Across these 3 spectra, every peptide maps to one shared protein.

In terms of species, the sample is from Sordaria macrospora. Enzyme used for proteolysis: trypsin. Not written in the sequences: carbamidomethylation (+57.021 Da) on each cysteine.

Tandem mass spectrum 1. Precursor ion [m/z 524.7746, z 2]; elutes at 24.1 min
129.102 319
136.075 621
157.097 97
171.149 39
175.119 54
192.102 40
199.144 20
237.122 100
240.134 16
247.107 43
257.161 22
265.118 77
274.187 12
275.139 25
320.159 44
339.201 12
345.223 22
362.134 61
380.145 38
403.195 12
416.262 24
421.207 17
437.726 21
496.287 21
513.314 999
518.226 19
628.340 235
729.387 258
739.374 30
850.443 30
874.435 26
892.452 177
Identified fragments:
513.314 → y5
136.075 → immonium Y
129.102 → a2
729.387 → y7
628.340 → y6
892.452 → y8
237.122 → internal-YT-CO
157.097 → b2
265.118 → internal-YT
362.134 → internal-YTD-H2O
175.119 → y1
320.159 → b3
247.107 → internal-YT-H2O
380.145 → internal-YTD
874.435 → b9
416.262 → y4
257.161 → y5++
345.223 → y3
437.726 → y8-H2O++
496.287 → y5-NH3
518.226 → b5-H2O
421.207 → b4
240.134 → internal-PAA
274.187 → y2
339.201 → internal-PAAV
403.195 → b4-H2O
ID: GVYTDPAAVR (prob. 99%)

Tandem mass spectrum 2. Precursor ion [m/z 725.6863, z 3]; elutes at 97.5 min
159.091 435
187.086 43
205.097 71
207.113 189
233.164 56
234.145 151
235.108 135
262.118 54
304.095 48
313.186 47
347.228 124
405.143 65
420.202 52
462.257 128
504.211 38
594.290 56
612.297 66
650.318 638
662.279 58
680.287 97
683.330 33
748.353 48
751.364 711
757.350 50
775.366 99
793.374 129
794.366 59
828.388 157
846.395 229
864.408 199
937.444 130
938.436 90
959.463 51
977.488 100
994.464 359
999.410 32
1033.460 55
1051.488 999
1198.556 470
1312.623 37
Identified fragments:
1051.488 → y10
751.364 → y7
650.318 → y6
1198.556 → y11
159.091 → immonium W
994.464 → y9
846.395 → b9-H2O
864.408 → b9
207.113 → a2
234.145 → y2
235.108 → b2
937.444 → y8
793.374 → b8
462.257 → y4
347.228 → y3
977.488 → b10
775.366 → b8-H2O
680.287 → b7
205.097 → internal-FG
405.143 → internal-TGMD
662.279 → b7-H2O
262.118 → internal-FGG
304.095 → internal-GMD
313.186 → internal-GALA
683.330 → y13-NH3++
ID: YASTEGALALFGGWTGMDLSK (prob. 99%)

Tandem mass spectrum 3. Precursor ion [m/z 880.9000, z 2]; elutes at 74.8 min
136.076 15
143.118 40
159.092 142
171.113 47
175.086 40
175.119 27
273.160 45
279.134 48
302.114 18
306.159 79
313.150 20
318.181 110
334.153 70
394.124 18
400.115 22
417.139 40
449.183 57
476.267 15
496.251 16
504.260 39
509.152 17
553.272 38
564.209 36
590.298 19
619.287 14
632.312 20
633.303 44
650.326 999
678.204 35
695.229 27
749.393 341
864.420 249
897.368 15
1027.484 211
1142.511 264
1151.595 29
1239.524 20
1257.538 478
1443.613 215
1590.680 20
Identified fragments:
650.326 → y6
1257.538 → y11
749.393 → y7
1142.511 → y10
864.420 → y8
1443.613 → y12
1027.484 → y9
159.092 → immonium W
318.181 → b3
306.159 → internal-FW-CO
334.153 → internal-FW
449.183 → internal-FWD
171.113 → b2
633.303 → y6-NH3
417.139 → internal-WDD
143.118 → a2
504.260 → b4
553.272 → y5
564.209 → internal-FWDD
175.119 → y1
1590.680 → y13
1239.524 → y11-H2O
632.312 → y6-H2O
313.150 → internal-PGGT
394.124 → internal-DDY
302.114 → internal-WD
509.152 → internal-DDYD
496.251 → y4
476.267 → a4
136.076 → immonium Y
897.368 → b7
619.287 → b5
ID: GLFWDDYDVPGGTYR (prob. 99%)

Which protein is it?
Luciferase-like domain-containing protein (SMACR_08553, A0A8S9A1G6).

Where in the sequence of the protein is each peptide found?
GVYTDPAAVR (202-211), YASTEGALALFGGWTGMDLSK (317-337), GLFWDDYDVPGGTYR (436-450).

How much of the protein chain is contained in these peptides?
46 of its 487 residues (9%).